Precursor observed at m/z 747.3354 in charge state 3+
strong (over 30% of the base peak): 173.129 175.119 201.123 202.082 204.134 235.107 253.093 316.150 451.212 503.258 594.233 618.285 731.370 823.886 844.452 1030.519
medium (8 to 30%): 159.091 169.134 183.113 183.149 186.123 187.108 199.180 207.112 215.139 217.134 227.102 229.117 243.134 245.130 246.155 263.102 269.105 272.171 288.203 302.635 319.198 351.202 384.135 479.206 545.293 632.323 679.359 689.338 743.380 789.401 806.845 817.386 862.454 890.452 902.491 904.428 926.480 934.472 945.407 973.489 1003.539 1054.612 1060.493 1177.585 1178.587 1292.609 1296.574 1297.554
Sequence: (pyro)-QVMHDPMAMRPFMGYNFGK, 90%
Calculated monoisotopic mass: 2238.9835 Da; Mass error: +0.4 ppm; Bonds covered: 6 of 18; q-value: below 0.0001; Observed mass: 2238.984 Da; Order not shown by the fragments: Q1-H4, P6-R10, P11-G14, Y15-N16, G18-K19
Peak annotations: a2 = 183.113, y2-H2O = 186.123, y2-NH3 = 187.108, y2 = 204.134, y3 = 351.202, a4 = 451.212, b4 = 479.206, b5 = 594.233, b14(2+) = 806.845, y14(2+) = 823.886, b16(2+) = 945.407, y9 = 1060.493
Probably co-isolated: SIDFGELLDQEAR/2 at m/z 746.87, with y1 = 175.119, b2 = 201.123, y2 = 246.155, b3 = 316.150, y4 = 503.258, y5 = 618.285, y6 = 731.370, y7 = 844.452, y8 = 973.489, y9 = 1030.519, y10 = 1177.585, y11 = 1292.609

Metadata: This sample is of Echinococcus multilocularis origin. The digest was prepared with trypsin. Precursor fragmentation: HCD.